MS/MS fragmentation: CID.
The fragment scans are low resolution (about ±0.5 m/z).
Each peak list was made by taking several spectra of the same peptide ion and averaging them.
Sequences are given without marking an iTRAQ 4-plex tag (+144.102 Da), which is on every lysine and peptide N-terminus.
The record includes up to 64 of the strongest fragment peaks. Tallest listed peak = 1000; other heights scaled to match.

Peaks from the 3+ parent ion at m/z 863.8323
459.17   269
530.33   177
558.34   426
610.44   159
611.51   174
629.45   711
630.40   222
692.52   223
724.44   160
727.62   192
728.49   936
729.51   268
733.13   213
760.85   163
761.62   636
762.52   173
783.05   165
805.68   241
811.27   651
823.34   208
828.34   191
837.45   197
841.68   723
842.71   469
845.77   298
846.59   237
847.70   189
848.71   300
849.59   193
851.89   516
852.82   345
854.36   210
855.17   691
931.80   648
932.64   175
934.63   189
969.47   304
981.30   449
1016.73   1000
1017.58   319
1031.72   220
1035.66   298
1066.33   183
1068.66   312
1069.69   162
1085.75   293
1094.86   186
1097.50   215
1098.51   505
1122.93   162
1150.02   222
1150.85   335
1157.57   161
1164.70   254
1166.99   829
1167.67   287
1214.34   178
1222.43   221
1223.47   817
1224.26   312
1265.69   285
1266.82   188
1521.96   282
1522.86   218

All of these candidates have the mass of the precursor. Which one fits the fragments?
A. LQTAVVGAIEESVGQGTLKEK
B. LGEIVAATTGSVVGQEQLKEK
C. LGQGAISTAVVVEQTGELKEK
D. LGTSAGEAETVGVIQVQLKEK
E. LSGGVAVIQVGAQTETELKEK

Choose E, LSGGVAVIQVGAQTETELKEK. b and y ions that find a matching peak: 7 for A, 9 for B, 8 for C, 6 for D and 26 for E.

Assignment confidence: very high
Ion assignments:
- a5, 530.33
- b5, 558.34
- b6, 629.45
- b6 iso1, 630.40
- y3, 692.52
- b7, 728.49
- b7 iso1, 729.51
- y10^2, 733.13
- y11^2, 761.62
- y4, 805.68
- y12^2, 811.27
- b16^2, 828.34
- b8, 841.68
- b8 iso1, 842.71
- y14^2, 931.80
- y5, 934.63
- b9, 969.47
- y15^2, 981.30
- y16^2, 1016.73
- y6, 1035.66
- y17^2, 1066.33
- b10, 1068.66
- b10 iso1, 1069.69
- b19^2 or y18-H2O^2, 1085.75
- y18^2, 1094.86
- y7, 1164.70
- y20^2, 1166.99
- y8, 1265.69
- y8 iso1, 1266.82
- y11, 1521.96
- y11 iso1, 1522.86